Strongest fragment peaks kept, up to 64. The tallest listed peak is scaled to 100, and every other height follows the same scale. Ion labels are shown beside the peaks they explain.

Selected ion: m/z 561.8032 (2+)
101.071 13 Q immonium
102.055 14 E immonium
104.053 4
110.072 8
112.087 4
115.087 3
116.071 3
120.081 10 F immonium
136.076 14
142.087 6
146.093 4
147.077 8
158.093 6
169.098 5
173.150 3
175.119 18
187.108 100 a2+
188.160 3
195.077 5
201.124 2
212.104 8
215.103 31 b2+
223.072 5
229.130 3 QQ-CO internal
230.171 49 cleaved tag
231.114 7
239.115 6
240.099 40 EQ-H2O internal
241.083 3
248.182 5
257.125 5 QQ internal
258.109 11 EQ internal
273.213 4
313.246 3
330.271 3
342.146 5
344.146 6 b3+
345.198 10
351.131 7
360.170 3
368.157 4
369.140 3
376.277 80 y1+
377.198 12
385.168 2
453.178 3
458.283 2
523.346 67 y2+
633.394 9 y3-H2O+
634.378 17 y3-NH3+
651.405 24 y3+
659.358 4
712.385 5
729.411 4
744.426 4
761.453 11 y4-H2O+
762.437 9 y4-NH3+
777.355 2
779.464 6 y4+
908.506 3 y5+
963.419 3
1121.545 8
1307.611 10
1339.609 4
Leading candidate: DVEQQFK(+229.16) (99%)
Mods: a TMT 6/10/11-plex tag on K7; Elemental formula: C47[13C]4H80N11[15N]O16; Calculated monoisotopic mass: 1121.5920 Da; Matched intensity: 69%; Backbone bonds with an ion: 5 of 6; Neutral mass: 1121.592 Da

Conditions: organism=Homo sapiens. Sample conditions: strain: iPSC line with NKX2-1 GFP and SFTPC tdTomato reporters; material: iPSC-derived alveolar epithelial type 2 cells; genotype: doxycycline-inducible KRAS G12D in AAVS1; extract: whole proteome; tmt mix: doxycycline vs vehicle. Digestion protease: trypsin. Measured on Q Exactive HF-X. Processing: isotope clusters collapsed and converted to charge 1; other peaks left as measured.